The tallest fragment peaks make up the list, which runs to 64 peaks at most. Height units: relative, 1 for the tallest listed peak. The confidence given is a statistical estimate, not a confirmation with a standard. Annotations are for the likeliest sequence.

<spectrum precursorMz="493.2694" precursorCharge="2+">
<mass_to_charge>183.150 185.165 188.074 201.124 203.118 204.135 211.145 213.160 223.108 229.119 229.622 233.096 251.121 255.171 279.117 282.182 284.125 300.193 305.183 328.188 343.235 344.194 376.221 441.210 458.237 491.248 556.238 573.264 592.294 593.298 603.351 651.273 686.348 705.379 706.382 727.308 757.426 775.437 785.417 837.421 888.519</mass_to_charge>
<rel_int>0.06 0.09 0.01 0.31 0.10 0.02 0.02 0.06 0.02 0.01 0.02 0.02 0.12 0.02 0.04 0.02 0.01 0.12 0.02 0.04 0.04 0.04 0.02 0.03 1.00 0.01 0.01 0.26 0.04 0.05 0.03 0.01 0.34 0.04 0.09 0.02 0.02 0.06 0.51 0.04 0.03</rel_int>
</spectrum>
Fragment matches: 458.237 y4, 229.622 y4++, 573.264 y5 +D, 686.348 y6 +L, 785.417 y7 +V, 201.124 b2 +SI, 300.193 b3 +V, 441.210 y4-NH3, 556.238 y5-NH3, 282.182 b3-H2O, 185.165 int IV-CO, 213.160 int IV, 229.119 int LD, 284.125 int DPA, 328.188 int VLD
Hits:
1. SIVLDPADR	0.99
PTMs: none | Monoisotopic mass: 984.5240 Da | Mass error: +0.2 ppm | Bonds covered: 4 of 8 | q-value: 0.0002 | Source protein: Pre-rRNA-processing protein IPI3 (IPI3, P53877) | Location: 262-270 | Taxon: Saccharomyces cerevisiae

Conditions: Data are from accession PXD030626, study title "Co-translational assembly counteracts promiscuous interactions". Sample: Saccharomyces cerevisiae. Sample details: material: affinity pull-down eluate. Proteolysis: trypsin. Data were collected on Orbitrap Fusion Lumos. Fragments with a clear isotope pattern were recalculated as singly charged ions.